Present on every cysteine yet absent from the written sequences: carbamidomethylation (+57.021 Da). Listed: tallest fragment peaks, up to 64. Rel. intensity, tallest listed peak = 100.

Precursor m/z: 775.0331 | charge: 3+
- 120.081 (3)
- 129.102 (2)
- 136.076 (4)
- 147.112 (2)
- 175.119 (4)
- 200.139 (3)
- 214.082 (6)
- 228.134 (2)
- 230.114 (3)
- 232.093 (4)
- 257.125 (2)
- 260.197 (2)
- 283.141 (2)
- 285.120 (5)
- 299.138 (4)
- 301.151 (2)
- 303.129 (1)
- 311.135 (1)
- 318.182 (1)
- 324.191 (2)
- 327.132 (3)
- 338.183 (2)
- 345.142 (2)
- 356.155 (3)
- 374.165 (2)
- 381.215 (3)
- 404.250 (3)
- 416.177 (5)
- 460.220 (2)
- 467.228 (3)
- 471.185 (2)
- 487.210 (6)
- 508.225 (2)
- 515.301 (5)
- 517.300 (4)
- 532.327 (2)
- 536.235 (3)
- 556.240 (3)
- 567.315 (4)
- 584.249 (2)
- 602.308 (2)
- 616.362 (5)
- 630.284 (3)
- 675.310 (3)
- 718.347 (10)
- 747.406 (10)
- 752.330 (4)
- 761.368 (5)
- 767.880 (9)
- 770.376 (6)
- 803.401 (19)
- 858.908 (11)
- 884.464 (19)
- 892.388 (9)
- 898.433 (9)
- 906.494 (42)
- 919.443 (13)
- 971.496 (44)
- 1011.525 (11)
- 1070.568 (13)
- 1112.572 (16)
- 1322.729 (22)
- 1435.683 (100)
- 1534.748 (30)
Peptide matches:
* SGSAADTQAVSDYVSHMVEQLK (99%)
Modifications: none | Theoretical neutral mass: 2322.0798 Da | Error: -1.0 ppm | Share of listed intensity explained: 61% | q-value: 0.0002 | From protein: proteasome endopeptidase complex (PPAR00522_LOCUS1389, A0A7S0UK46) | Neutral mass: 2322.077 Da | Order not shown by the fragments: S1-S3, D6-Q8, S11-Y13, E19-Q20
Assignments: y12 = 1435.683, y8 = 971.496, y13 = 1534.748, y7 = 884.464, y14^2+ = 803.401, y9 = 1070.568, y15-NH3^2+ = 858.908, y12^2+ = 718.347, y6 = 747.406, y13^2+ = 767.880, b3-H2O = 214.082, int. ADTQ = 416.177, b4-H2O = 285.120, y5 = 616.362, b3 = 232.093, imm. Y = 136.076, y4 = 517.300, int. DTQ-H2O = 327.132, b5-H2O = 356.155, int. TQ = 230.114, int. TQA = 301.151, int. DTQ = 345.142, b5 = 374.165, y1-H2O = 129.102, b6-H2O = 471.185, y2 = 260.197, int. TQA-H2O = 283.141, y1 = 147.112, b4 = 303.129

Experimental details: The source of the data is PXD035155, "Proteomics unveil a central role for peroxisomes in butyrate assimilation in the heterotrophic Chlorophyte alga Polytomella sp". The biological source of the sample is Polytomella sp. SAG 198.80. Recorded for this sample: strain: SAG 198.80; material: cells; medium: HAP medium with acetate (1 gC/L); time: exponential growth phase. Protease for the digest: trypsin. Acquisition instrument: Q Exactive HF.